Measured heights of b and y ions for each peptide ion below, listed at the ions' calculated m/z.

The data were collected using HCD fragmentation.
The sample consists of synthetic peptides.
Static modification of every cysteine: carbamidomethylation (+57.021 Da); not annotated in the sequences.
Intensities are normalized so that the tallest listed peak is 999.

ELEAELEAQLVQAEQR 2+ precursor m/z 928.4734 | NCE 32
175.119		151 "y1"
243.134		416 "b2"
303.178		362 "y2"
372.177		365 "b3"
432.220		206 "y3"
443.214		304 "b4"
503.257		412 "y4"
572.256		298 "b5"
586.307		15 "y10^2+"
631.316		682 "y5"
685.340		152 "b6"
730.384		677 "y6"
814.383		101 "b7"
843.468		559 "y7"
885.420		79 "b8"
971.527		582 "y8"
1013.479		67 "b9"
1042.564		999 "y9"
1126.563		31 "b10"
1171.607		900 "y10"
1284.691		602 "y11"
1353.690		10 "b12"
1413.733		279 "y12"
1424.727		9 "b13"
1484.770		197 "y13"
1613.813		62 "y14"

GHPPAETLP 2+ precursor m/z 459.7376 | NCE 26
116.071		999 "y1"
195.088		37 "b2"
229.155		68 "y2"
345.664		70 "b7^2+"
402.206		47 "b8^2+"
459.245		34 "y4"
460.230		18 "b5"
589.273		73 "b6"
690.321		310 "b7"
724.388		29 "y7"
803.405		691 "b8"

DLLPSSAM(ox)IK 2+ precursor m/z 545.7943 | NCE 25
147.113		4 "y1"
229.118		531 "b2"
260.197		1 "y2"
342.202		152 "b3"
375.197		536 "y7^2+"
407.232		5 "y3"
431.739		181 "y8^2+"
439.255		5 "b4"
478.269		7 "y4"
565.301		19 "y5"
652.333		41 "y6"
749.386		999 "y7"
862.470		53 "y8"

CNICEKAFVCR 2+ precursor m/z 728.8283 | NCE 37
175.119		271 "y1"
275.081		999 "b2"
335.150		166 "y2"
388.165		284 "b3"
403.170		39 "b6^2+"
434.218		135 "y3"
535.250		148 "y8^2+"
581.286		262 "y4"
591.792		50 "y9^2+"
652.324		590 "y5"
780.419		463 "y6"
909.461		363 "y7"
1069.492		740 "y8"
1182.576		241 "y9"
1296.619		30 "y10"

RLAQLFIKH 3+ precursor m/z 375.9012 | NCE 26
156.077		483 "y1"
171.118		10 "b3^2+"
199.132		23 "y3^2+"
235.148		108 "b4^2+"
270.192		98 "b2"
272.666		191 "y4^2+"
284.172		194 "y2"
291.690		18 "b5^2+"
329.208		71 "y5^2+"
341.230		390 "b3"
365.224		9 "b6^2+"
397.256		283 "y3"
428.756		5 "y7^2+"
469.288		999 "b4"
485.298		6 "y8^2+"
544.324		469 "y4"
582.372		369 "b5"
657.408		120 "y5"
729.441		63 "b6"
785.467		4 "y6"
842.525		31 "b7"

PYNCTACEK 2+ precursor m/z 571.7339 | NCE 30
147.113		197 "y1"
261.123		436 "b2"
375.166		69 "b3"
436.186		169 "y3"
507.223		137 "y4"
535.197		51 "b4"
608.271		178 "y5"
768.302		279 "y6"
882.344		999 "y7"
1045.408		626 "y8"